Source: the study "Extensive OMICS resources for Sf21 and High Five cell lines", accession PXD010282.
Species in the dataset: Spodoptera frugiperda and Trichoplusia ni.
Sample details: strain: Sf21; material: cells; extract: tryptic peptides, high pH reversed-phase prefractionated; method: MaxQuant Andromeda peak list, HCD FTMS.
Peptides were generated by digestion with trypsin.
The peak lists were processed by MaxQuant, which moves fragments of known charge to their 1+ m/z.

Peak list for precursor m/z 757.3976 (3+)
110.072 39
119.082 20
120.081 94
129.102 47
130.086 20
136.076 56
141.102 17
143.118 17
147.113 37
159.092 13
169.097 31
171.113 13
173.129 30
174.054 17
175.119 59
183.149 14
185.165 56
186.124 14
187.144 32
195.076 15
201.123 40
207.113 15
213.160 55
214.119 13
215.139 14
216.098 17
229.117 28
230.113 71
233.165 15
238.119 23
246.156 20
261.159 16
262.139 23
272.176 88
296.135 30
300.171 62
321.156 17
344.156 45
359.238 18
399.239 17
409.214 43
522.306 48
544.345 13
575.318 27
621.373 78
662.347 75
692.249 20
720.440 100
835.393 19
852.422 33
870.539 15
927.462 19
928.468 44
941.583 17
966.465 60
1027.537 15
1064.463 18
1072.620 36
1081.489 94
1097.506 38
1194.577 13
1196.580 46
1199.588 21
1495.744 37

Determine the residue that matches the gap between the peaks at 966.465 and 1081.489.
That is a gap of 115.024, so it matches aspartate (D) (residue mass 115.027).

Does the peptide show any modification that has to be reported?
Yes. Modification(s): oxidation to kynurenine on W15.

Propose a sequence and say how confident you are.
GTHLIVVPASTLDNW(+3.99)SSELAR (prob. 90%)

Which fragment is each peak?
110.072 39 imm(H)
119.082 20 unassigned
120.081 94 unassigned
129.102 47 unassigned
130.086 20 unassigned
136.076 56 unassigned
141.102 17 unassigned
143.118 17 unassigned
147.113 37 unassigned
159.092 13 imm(W)
169.097 31 unassigned
171.113 13 unassigned
173.129 30 unassigned
174.054 17 unassigned
175.119 59 y1
183.149 14 unassigned
185.165 56 unassigned
186.124 14 unassigned
187.144 32 unassigned
195.076 15 unassigned
201.123 40 unassigned
207.113 15 unassigned
213.160 55 unassigned
214.119 13 unassigned
215.139 14 unassigned
216.098 17 unassigned
229.117 28 unassigned
230.113 71 unassigned
233.165 15 unassigned
238.119 23 unassigned
246.156 20 y2
261.159 16 unassigned
262.139 23 unassigned
272.176 88 unassigned
296.135 30 b3
300.171 62 unassigned
321.156 17 unassigned
344.156 45 unassigned
359.238 18 y3
399.239 17 unassigned
409.214 43 unassigned
522.306 48 b5
544.345 13 unassigned
575.318 27 y5
621.373 78 b6
662.347 75 y6
692.249 20 unassigned
720.440 100 b7
835.393 19 y7-17
852.422 33 y7
870.539 15 unassigned
927.462 19 unassigned
928.468 44 unassigned
941.583 17 unassigned
966.465 60 y8
1027.537 15 unassigned
1064.463 18 y9-17
1072.620 36 unassigned
1081.489 94 y9
1097.506 38 unassigned
1194.577 13 y10
1196.580 46 unassigned
1199.588 21 unassigned
1495.744 37 unassigned

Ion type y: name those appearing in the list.
y1, y2, y3, y5, y6, y7, y8, y9 and y10.